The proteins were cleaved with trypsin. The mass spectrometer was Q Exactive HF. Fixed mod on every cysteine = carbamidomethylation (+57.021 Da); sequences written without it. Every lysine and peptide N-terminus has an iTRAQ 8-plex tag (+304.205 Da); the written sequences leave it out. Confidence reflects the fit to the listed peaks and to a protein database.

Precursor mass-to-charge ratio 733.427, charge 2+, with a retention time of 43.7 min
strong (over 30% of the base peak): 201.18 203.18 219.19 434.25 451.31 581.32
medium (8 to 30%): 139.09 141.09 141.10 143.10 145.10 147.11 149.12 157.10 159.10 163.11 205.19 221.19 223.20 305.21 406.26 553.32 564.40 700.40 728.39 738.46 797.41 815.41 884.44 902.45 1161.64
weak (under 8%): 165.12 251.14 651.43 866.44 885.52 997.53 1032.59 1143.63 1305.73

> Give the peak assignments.
y1+ at 451.31, y2+ at 564.40, y3+ at 651.43, y4+ at 738.46, y5+ at 885.52, y6+ at 1032.59, b1+ at 434.25, b2+ at 581.32, b3+ at 728.39, b4+ at 815.41, b5+ at 902.45, b4-H2O+ at 797.41, b5-H2O+ at 884.44, b6-H2O+ at 997.53, a1+ at 406.26, a2+ at 553.32, a3+ at 700.40, tag ion at 305.21

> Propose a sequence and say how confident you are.
  EFFSSLK, 99%